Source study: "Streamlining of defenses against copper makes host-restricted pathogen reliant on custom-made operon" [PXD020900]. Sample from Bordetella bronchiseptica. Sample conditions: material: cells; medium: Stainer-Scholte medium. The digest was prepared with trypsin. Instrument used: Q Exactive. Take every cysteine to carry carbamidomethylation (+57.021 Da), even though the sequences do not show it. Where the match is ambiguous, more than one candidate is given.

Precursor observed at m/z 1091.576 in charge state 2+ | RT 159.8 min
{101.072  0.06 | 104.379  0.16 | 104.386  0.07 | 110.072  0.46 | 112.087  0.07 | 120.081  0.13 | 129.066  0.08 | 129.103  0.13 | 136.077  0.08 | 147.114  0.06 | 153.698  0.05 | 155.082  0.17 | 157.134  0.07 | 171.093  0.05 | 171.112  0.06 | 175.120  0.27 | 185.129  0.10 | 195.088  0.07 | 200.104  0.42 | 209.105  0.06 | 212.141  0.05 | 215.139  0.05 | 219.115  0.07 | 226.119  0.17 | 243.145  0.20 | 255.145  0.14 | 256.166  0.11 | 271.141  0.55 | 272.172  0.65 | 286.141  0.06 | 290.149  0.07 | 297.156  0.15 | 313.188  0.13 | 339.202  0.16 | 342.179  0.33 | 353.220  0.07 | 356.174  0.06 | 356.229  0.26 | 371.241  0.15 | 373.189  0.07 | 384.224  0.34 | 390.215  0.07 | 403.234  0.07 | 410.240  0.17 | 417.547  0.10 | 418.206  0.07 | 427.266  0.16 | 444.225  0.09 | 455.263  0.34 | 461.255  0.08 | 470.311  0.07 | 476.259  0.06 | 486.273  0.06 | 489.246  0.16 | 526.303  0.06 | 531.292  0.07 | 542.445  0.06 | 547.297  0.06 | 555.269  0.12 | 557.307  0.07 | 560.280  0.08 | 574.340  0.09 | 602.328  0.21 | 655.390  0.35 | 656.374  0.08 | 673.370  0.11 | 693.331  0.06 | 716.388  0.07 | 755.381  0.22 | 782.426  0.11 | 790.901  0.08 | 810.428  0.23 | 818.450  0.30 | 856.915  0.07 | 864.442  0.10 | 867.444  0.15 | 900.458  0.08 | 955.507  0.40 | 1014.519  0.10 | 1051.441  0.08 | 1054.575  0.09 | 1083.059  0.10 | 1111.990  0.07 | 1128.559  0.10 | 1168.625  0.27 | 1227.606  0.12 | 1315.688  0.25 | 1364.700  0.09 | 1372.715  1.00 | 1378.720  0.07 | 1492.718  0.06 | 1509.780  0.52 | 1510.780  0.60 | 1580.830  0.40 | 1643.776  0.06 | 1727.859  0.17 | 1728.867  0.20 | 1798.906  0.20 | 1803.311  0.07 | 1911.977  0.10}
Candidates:
* AGAALAFAHGFNVHYGQVVPR (confidence 90%)
PTMs: none; Share of listed intensity explained: 76%; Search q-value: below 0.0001; Protein match: Ketol-acid reductoisomerase (NADP(+)) (ilvC, Q7WCP6); Protein positions: 99-119; Stretches of unproven order: A1-G2, G16-Q17
Peak annotations: y1 at 175.12, y2 at 272.17, y3 at 371.24, y4 at 470.31, y6 at 655.39, y7 at 818.45, y8 at 955.51, y9 at 1054.58, y10 at 1168.63, y11 at 1315.69, y12 at 1372.72, y13 at 1509.78, y13(2+) at 755.38, y14 at 1580.83, y14(2+) at 790.90, y15 at 1727.86, y15(2+) at 864.44, y16 at 1798.91, y17 at 1911.98, b2 at 129.07, b3 at 200.10, b4 at 271.14, b5 at 384.22, b6 at 455.26, b7 at 602.33, b8 at 673.37, b9 at 810.43, b10 at 867.44, b11 at 1014.52, b12 at 1128.56, b13 at 1227.61, b14 at 1364.70, b17(2+) at 856.92, y2-NH3 at 255.15, y13-NH3 at 1492.72, a2 at 101.07, a4 at 243.15, a5 at 356.23, a6 at 427.27, a7 at 574.34, a9 at 782.43, prec-NH3(2+) at 1083.06, int AL-CO at 157.13, int AL at 185.13, int HG at 195.09, int AH at 209.11, int AF at 219.12, int AAL at 256.17, int AFA at 290.15, int GAAL at 313.19, int FAH at 356.17, int ALAF at 403.23, int GFNV at 418.21, imm. H at 110.07, imm. R-NH3 at 112.09, imm. F at 120.08, imm. Y at 136.08, y13 iso1 at 1510.78, y15 iso1 at 1728.87